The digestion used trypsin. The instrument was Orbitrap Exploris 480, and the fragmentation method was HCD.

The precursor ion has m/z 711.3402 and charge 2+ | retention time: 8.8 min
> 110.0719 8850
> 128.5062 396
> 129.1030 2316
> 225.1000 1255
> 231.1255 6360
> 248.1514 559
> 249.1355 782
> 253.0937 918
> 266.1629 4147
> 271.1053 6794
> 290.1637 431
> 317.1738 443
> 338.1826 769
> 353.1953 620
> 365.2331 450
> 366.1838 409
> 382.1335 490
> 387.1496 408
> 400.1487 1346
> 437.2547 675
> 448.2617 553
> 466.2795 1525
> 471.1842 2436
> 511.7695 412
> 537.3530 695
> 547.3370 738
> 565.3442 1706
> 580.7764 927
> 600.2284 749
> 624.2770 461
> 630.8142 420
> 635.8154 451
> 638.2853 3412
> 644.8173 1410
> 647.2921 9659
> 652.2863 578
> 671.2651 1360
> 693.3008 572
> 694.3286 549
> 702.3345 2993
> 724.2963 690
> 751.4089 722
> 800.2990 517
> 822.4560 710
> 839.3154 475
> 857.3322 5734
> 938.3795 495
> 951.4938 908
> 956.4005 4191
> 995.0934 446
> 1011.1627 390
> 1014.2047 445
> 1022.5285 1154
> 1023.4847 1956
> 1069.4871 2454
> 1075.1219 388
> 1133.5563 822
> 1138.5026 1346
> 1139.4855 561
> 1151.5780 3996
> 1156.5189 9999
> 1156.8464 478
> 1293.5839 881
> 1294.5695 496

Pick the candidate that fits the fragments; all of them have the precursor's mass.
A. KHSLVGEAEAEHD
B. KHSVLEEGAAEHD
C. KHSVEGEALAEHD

Best fit: A

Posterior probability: 99%
Fragment assignments: 110.0719 immonium H; 225.1000 internal-HS; 248.1514 b2-H2O; 249.1355 b2-NH3; 253.0937 y2-H2O; 266.1629 b2; 271.1053 y2; 338.1826 internal-HSL; 353.1953 b3; 382.1335 y3-H2O; 400.1487 y3; 437.2547 internal-HSLV; 466.2795 b4; 471.1842 y4; 511.7695 b10^2; 537.3530 a5; 547.3370 b5-H2O; 565.3442 b5; 600.2284 y5; 635.8154 b12-H2O^2; 638.2853 y12-H2O^2; 644.8173 b12^2; 647.2921 y12^2; 671.2651 y6; 702.3345 prec-H2O^2; 751.4089 b7; 822.4560 b8; 839.3154 y8-H2O; 857.3322 y8; 938.3795 y9-H2O; 951.4938 b9; 956.4005 y9; 1022.5285 b10; 1069.4871 y10; 1133.5563 b11-H2O; 1138.5026 y11-H2O; 1151.5780 b11; 1156.5189 y11; 1293.5839 y12